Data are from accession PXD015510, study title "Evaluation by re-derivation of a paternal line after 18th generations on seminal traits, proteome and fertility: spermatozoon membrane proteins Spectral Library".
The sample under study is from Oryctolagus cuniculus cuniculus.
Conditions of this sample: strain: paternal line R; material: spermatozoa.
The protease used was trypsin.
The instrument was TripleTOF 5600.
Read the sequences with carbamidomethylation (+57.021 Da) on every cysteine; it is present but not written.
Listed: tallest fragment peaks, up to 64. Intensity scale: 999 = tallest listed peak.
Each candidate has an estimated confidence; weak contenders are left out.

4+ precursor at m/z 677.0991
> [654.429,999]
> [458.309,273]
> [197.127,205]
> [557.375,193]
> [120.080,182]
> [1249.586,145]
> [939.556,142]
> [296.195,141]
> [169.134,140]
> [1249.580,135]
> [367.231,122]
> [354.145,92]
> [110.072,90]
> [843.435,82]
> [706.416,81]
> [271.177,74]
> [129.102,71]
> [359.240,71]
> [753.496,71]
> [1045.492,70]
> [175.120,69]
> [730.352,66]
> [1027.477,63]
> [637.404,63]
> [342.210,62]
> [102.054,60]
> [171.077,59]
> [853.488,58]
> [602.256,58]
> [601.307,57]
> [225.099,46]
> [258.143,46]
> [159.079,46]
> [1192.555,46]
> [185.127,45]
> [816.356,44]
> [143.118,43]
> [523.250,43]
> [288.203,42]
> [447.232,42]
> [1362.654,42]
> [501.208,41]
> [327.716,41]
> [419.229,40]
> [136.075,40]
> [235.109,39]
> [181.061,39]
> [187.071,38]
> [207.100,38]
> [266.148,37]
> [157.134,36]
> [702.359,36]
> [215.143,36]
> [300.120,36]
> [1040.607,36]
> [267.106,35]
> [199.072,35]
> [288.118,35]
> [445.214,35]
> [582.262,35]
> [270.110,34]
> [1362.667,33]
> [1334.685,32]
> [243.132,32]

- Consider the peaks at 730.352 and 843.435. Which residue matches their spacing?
  Peak-to-peak difference 113.083; matches leucine or isoleucine (L/I), residue mass 113.084.

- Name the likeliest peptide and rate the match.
  KTFSHELSDFGLESSTGEVPVVAIR (prob. 99%)

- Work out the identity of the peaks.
  175.12 is y1; 288.20 is y2; 359.24 is y3; 458.31 is y4; 557.38 is y5; 654.43 is y6; 327.72 is y6++; 753.50 is y7; 939.56 is y9; 1040.61 is y10; 601.31 is b5; 730.35 is b6; 843.44 is b7; 1045.49 is b9; 523.25 is b9++; 1192.56 is b10; 1249.59 is b11; 1362.67 is b12; 271.18 is y2-NH3; 342.21 is y3-NH3; 637.40 is y6-NH3; 1027.48 is b9-H2O; 702.36 is a6; 157.13 is int(AI-CO); 169.13 is int(VP-CO); 185.13 is int(AI); 187.07 is int(GE); 197.13 is int(VP); 225.10 is int(SH); 235.11 is int(FS); 243.13 is int(EL); 270.11 is int(TGE-H2O); 288.12 is int(TGE); 296.20 is int(VPV); 367.23 is int(PVVA); 501.21 is int(FSHE); 102.05 is Imm-E; 110.07 is Imm-H; 120.08 is Imm-F

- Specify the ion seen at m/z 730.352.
  Ion: b6. m/z: 730.352. Corresponds to the first 6 residues (KTFSHE), charge 1+.

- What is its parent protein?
  Protein disulfide-isomerase (PDIA3, B7NZF1), residues 302 to 326.

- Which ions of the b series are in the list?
  b5, b6, b7, b9, b10, b11 and b12.

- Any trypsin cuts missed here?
  Total missed: 1 (after K1).